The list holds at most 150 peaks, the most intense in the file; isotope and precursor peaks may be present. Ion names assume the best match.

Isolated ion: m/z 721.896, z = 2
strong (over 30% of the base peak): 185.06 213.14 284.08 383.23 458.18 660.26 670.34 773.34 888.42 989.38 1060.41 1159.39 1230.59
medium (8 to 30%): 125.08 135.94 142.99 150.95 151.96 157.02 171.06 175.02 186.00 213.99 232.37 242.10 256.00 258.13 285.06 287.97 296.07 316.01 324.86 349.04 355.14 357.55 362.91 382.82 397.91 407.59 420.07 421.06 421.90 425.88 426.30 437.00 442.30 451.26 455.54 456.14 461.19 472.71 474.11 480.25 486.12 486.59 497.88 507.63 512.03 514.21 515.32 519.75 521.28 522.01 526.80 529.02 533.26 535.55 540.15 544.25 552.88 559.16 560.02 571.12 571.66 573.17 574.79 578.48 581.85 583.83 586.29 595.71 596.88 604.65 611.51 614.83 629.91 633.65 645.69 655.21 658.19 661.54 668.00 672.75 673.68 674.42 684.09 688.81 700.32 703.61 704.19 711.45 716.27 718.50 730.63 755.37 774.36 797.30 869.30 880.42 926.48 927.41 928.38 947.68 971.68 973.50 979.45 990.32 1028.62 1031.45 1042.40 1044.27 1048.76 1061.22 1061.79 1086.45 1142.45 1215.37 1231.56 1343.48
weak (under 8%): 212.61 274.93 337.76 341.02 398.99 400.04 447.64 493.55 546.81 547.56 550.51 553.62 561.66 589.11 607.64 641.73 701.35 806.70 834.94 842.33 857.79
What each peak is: 157.02 -> y1-H2O | 175.02 -> y1 | 185.06 -> a2 | 213.14 -> b2 | 284.08 -> b3 | 383.23 -> b4 | 458.18 -> y4 | 559.16 -> y5 | 560.02 -> y5 13C | 660.26 -> y6 | 670.34 -> b7 | 755.37 -> y7-H2O or a8 | 773.34 -> y7 | 774.36 -> y7 13C | 888.42 -> y8 | 989.38 -> y9 | 990.32 -> y9 13C | 1042.40 -> y10-H2O | 1060.41 -> y10 | 1061.22 -> y10 13C | 1142.45 -> y11-NH3 | 1159.39 -> y11 | 1230.59 -> y12 | 1231.56 -> y12 13C
Best candidate: VIAVATDITTPEGR
Certainty: 99%
Modified residues: none
Elemental formula: C62H107N17O22
Theoretical neutral mass: 1441.7777 Da
Explained intensity: 37%
Bonds covered: 10 of 13
Source protein: Dehydrogenase with different specificities (Related to short-chain alcohol dehydrogenases) (H16_A0931, Q0KD44)
Protein positions: 59-72
Taxon: Cupriavidus necator
Precursor neutral mass: 1441.777 Da
Stretches of unproven order: V1-I2, P11-G13

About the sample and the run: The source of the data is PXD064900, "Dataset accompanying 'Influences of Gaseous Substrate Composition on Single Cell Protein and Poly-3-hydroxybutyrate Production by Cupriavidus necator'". The analysed material came from Cupriavidus necator H16. Experimental condition: strain: H16 (ATCC 17699); material: cell pellet; medium: defined minimal medium DSM 55 modified. Digestion enzyme: trypsin. Mass spectrometer: Orbitrap Fusion Lumos. The fragment scans are low resolution (about ±0.5 m/z).